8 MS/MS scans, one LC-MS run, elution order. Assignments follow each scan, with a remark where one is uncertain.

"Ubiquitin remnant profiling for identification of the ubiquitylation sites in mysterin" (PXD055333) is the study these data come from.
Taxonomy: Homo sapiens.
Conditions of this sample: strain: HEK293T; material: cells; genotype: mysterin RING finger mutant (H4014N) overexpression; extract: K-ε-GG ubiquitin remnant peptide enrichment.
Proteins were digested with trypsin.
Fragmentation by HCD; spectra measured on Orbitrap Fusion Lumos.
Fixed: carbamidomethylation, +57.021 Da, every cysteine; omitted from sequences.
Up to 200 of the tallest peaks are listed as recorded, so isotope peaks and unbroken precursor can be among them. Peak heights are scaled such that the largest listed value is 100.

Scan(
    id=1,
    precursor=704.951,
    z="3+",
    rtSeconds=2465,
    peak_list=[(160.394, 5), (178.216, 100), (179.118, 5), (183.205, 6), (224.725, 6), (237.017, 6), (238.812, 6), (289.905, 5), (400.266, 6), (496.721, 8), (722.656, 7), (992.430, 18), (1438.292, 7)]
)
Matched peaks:
992.430,y7
496.721,y7(2+)
Likeliest peptide: CGVCEVCQQPECGK(+114.04)CK
Match confidence: uncertain, 50%
Other candidates: CGVCEVCQQPECGKCK(+114.04) (outside chance, 5%); something else (uncertain, 45%)

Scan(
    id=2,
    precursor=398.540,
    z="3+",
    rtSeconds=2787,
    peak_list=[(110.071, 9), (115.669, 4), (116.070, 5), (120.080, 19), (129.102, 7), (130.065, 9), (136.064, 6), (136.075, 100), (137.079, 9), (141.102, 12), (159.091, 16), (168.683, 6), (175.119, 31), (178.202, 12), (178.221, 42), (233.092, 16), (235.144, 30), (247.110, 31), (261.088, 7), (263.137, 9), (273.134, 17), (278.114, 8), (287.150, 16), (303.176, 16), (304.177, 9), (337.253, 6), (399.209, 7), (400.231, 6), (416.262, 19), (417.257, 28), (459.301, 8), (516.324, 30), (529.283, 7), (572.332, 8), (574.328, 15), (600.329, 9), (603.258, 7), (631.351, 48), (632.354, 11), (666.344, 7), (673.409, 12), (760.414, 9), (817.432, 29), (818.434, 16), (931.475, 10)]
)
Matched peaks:
175.119,y1 +R
417.257,y2 +K(+114.04)
516.324,y3 +V
631.351,y4 +D
817.432,y5 +W
931.475,y6 +N
263.137,b2 +VY
400.231,y2-NH3
235.144,a2
278.114,int YN
136.075,Y immonium
159.091,W immonium
137.079,Y immonium 13C
632.354,y4 13C
818.434,y5 13C
Likeliest peptide: VYNWDVK(+114.04)R
Match confidence: secure, 99%
Cleavages seen: 6 of 7
Stretches of unproven order: V1-Y2

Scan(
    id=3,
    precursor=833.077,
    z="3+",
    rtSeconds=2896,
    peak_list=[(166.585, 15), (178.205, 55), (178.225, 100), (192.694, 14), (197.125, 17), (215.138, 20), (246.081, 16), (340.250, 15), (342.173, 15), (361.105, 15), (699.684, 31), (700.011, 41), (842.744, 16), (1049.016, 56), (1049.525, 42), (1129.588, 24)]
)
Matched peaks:
1049.016,y19(2+)
215.138,b2 +LT
197.125,b2-H2O
1049.525,y19(2+) 13C
Likeliest peptide: LTADPGGSSETSSQVLENHTK(+114.04)PK
Match confidence: uncertain, 50%
Other candidates: LTADPGGSSETSSQVLENHTKPK(+114.04) (outside chance, 10%); something else (uncertain, 40%)

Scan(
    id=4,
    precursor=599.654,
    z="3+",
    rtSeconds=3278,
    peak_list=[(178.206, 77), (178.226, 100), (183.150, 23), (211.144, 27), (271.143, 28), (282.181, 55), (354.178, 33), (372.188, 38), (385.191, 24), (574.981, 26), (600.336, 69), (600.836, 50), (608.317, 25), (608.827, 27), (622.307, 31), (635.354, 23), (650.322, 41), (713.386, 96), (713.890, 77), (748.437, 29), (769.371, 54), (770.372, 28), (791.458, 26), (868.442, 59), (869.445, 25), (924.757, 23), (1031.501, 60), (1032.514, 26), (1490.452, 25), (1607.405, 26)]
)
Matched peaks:
622.307,y5
769.371,y6 +F
385.191,y6(2+)
868.442,y7 +V
1031.501,y8 +Y
608.317,y10(2+) +AL
713.386,y12(2+) +PL
372.188,b2 +EK(+114.04)
354.178,b2-H2O
635.354,b5-H2O
748.437,b6-H2O
183.150,int PL-CO
211.144,int PL
282.181,int PLA
713.890,y12(2+) 13C
770.372,y6 13C
869.445,y7 13C
1032.514,y8 13C
Likeliest peptide: EK(+114.04)PLALYVFSHNHK
Match confidence: probable, 90%
Cleavages seen: 6 of 13
Stretches of unproven order: E1-K2, P3-L4, A5-L6, S10-K14

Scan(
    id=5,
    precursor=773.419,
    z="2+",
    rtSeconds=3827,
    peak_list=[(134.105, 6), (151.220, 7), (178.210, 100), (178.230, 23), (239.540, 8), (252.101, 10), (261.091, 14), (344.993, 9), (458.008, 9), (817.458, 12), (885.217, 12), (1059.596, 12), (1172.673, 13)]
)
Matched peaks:
817.458,y7
1059.596,y9 +EI
1172.673,y10 +L
261.091,b2 +ME
Likeliest peptide: MELLEIAK(+114.04)TNAAK
Match confidence: favoured, 80%
Other candidates: MELLEIAKTNAAK(+114.04) (outside chance, 5%)

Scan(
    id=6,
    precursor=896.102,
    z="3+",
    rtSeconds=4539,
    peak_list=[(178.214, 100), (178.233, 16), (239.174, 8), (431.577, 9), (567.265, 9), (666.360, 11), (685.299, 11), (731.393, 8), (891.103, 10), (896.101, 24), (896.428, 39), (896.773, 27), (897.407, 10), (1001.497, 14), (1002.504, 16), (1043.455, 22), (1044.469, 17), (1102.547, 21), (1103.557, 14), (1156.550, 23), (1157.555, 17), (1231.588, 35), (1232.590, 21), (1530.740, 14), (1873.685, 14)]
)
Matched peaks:
1001.497,y9
1102.547,y10 +T
1231.588,y11 +E
1530.740,y13 +GK(+114.04)
567.265,b5
1043.455,b9
1156.550,b10 +L
896.101,prec(3+)
896.428,prec(3+) 13C
1002.504,y9 13C
1103.557,y10 13C
1157.555,b10 13C
1232.590,y11 13C
Likeliest peptide: HGICVVDDFLGK(+114.04)ETGQQIGDEVR
Match confidence: probable, 90%
Cleavages seen: 6 of 22
Stretches of unproven order: H1-V5, V6-F9, G11-K12, G15-R23

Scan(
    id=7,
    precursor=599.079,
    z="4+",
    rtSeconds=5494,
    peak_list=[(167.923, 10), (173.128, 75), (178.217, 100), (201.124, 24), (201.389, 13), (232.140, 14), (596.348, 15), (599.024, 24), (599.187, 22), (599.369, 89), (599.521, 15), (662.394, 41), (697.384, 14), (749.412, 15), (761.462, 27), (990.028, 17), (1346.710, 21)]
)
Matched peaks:
232.140,y2 +GR
662.394,y6
761.462,y7 +V
1346.710,y11
990.028,y16(2+)
201.124,b2 +TV
173.128,a2
Likeliest peptide: TVITEEFKVPDK(+114.04)MVGFIIGR
Match confidence: favoured, 75%
Other candidates: TVITEEFK(+114.04)VPDKMVGFIIGR (outside chance, 10%)

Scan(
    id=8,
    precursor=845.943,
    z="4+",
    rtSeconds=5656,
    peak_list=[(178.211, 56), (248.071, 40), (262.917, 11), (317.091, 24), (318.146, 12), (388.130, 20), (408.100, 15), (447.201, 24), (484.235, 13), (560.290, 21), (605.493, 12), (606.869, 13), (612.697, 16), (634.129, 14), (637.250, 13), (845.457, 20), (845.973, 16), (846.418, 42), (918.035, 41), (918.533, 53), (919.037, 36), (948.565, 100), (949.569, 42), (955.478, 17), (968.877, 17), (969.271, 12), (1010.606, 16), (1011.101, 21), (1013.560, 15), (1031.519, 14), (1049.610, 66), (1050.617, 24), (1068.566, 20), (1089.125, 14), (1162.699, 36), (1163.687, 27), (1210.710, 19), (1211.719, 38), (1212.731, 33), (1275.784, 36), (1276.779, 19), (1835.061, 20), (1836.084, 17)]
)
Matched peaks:
948.565,y8
1049.610,y9 +T
1162.699,y10 +L
1275.784,y11 +L
1835.061,y15
918.035,y15(2+)
1089.125,y19(2+)
248.071,b2 +SC
408.100,b3 +C
447.201,int PYW
560.290,int IPYW
918.533,y15(2+) 13C
919.037,y15(2+) 13C2
949.569,y8 13C
1050.617,y9 13C
1276.779,y11 13C
Likeliest peptide: SCCAPSEAVK(+114.04)SAAIPYWLLLTPQHLNVIK
Match confidence: probable, 90%
Cleavages seen: 8 of 28
Stretches of unproven order: S1-C2, A4-K10, S11-I14, P15-L18, P22-K29